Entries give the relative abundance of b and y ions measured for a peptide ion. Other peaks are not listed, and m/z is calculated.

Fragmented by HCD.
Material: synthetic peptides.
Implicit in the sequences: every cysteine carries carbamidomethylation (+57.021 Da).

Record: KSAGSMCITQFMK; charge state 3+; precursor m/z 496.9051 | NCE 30
<peaks>
147.113 / 27 <y1+>
278.153 / 16 <y2+>
281.636 / 2 <b6++>
327.668 / 2 <y5++>
344.193 / 2 <b4+>
361.652 / 3 <b7++>
425.222 / 32 <y3+>
431.225 / 34 <b5+>
464.225 / 3 <y7++>
468.717 / 2 <b9++>
553.280 / 19 <y4+>
562.265 / 48 <b6+>
654.328 / 100 <y5+>
722.296 / 47 <b7+>
767.412 / 49 <y6+>
835.380 / 8 <b8+>
927.443 / 19 <y7+>
</peaks>

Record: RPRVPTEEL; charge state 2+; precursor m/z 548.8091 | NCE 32
<peaks>
132.102 / 25 <y1+>
254.161 / 17 <b2+>
418.741 / 67 <b7++>
483.262 / 100 <b8++>
509.331 / 17 <b4+>
588.288 / 20 <y5+>
687.356 / 12 <y6+>
843.457 / 24 <y7+>
940.510 / 83 <y8+>
</peaks>

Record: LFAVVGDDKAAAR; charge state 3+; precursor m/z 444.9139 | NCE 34
<peaks>
175.119 / 15 <y1+>
246.156 / 5 <y2+>
258.666 / 6 <y5++>
261.160 / 42 <b2+>
316.180 / 22 <y6++>
317.193 / 14 <y3+>
332.197 / 13 <b3+>
373.693 / 10 <y7++>
388.230 / 38 <y4+>
402.204 / 66 <y8++>
431.265 / 1 <b4+>
451.738 / 100 <y9++>
501.272 / 23 <y10++>
516.325 / 26 <y5+>
536.791 / 28 <y11++>
610.325 / 5 <y12++>
631.352 / 17 <y6+>
746.379 / 10 <y7+>
803.401 / 69 <y8+>
902.469 / 45 <y9+>
1001.537 / 5 <y10+>
1072.575 / 1 <y11+>
</peaks>

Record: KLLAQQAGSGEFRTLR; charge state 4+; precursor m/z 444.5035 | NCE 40
<peaks>
175.119 / 54 <y1+>
242.186 / 7 <b2+>
277.687 / 4 <b5++>
288.203 / 12 <y2+>
346.714 / 31 <y5++>
355.270 / 22 <b3+>
389.251 / 12 <y3+>
411.235 / 4 <y6++>
426.307 / 33 <b4+>
439.746 / 21 <y7++>
483.262 / 19 <y8++>
511.773 / 100 <y9++>
547.291 / 48 <y10++>
554.366 / 16 <b5+>
611.320 / 10 <y11++>
682.425 / 5 <b6+>
</peaks>

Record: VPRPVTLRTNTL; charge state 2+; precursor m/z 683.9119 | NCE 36
<peaks>
132.102 / 4 <y1+>
197.128 / 8 <b2+>
233.150 / 7 <y2+>
353.230 / 26 <b3+>
460.295 / 8 <b8++>
585.851 / 7 <y10++>
618.365 / 7 <b11++>
634.378 / 16 <y11++>
763.482 / 9 <b7+>
818.473 / 10 <y7+>
1014.594 / 100 <y9+>
</peaks>

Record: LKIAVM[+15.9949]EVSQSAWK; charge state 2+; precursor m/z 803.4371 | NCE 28
<peaks>
147.113 / 34 <y1+>
242.186 / 95 <b2+>
333.192 / 37 <y2+>
355.270 / 62 <b3+>
404.229 / 14 <y3+>
426.307 / 31 <b4+>
491.261 / 20 <y4+>
525.376 / 29 <b5+>
541.253 / 7 <y9++>
590.787 / 15 <y10++>
619.320 / 17 <y5+>
626.306 / 6 <y11++>
682.848 / 30 <y12++>
706.352 / 62 <y6+>
730.384 / 12 <b13++>
746.895 / 43 <y13++>
801.454 / 10 <b7+>
805.420 / 33 <y7+>
900.522 / 13 <b8+>
934.463 / 49 <y8+>
1081.498 / 80 <y9+>
1115.613 / 8 <b10+>
1180.567 / 58 <y10+>
1251.604 / 100 <y11+>
1273.682 / 22 <b12+>
1364.688 / 69 <y12+>
1459.761 / 11 <b13+>
</peaks>

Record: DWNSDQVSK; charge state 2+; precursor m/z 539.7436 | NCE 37
<peaks>
147.113 / 26 <y1+>
234.145 / 95 <y2+>
302.114 / 73 <b2+>
333.213 / 52 <y3+>
416.156 / 8 <b3+>
461.272 / 33 <y4+>
503.188 / 3 <b4+>
576.299 / 25 <y5+>
618.215 / 2 <b5+>
663.331 / 58 <y6+>
777.374 / 100 <y7+>
</peaks>

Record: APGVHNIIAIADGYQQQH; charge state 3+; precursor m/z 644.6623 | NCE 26
<peaks>
156.077 / 12 <y1+>
169.097 / 1 <b2+>
226.119 / 1 <b3+>
270.630 / 4 <y4++>
284.135 / 9 <y2+>
288.648 / 1 <b6++>
325.187 / 1 <b4+>
345.190 / 14 <b7++>
352.162 / 8 <y5++>
380.672 / 6 <y6++>
401.732 / 51 <b8++>
412.194 / 17 <y3+>
437.251 / 82 <b9++>
438.186 / 10 <y7++>
462.246 / 2 <b5+>
473.704 / 12 <y8++>
493.793 / 35 <b10++>
529.311 / 7 <b11++>
530.246 / 7 <y9++>
540.253 / 23 <y4+>
565.765 / 2 <y10++>
576.289 / 4 <b6+>
586.825 / 8 <b12++>
615.336 / 6 <b13++>
622.307 / 1 <y11++>
689.373 / 26 <b7+>
696.867 / 1 <b14++>
703.316 / 17 <y5+>
760.337 / 44 <y6+>
760.896 / 1 <b15++>
802.457 / 32 <b8+>
824.926 / 1 <b16++>
873.494 / 100 <b9+>
875.364 / 67 <y7+>
882.445 / 1 <y16++>
946.401 / 55 <y8+>
986.578 / 24 <b10+>
1057.615 / 7 <b11+>
1059.485 / 9 <y9+>
1130.522 / 10 <y10+>
1172.642 / 3 <b12+>
1229.664 / 5 <b13+>
1243.607 / 1 <y11+>
1392.727 / 1 <b14+>
</peaks>

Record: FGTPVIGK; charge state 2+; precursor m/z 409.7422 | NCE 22
<peaks>
147.113 / 5 <y1+>
204.134 / 18 <y2+>
205.097 / 41 <b2+>
257.173 / 15 <y5++>
306.145 / 38 <b3+>
307.697 / 18 <y6++>
317.218 / 14 <y3+>
416.287 / 7 <y4+>
502.266 / 3 <b5+>
513.340 / 100 <y5+>
614.387 / 38 <y6+>
671.409 / 57 <y7+>
</peaks>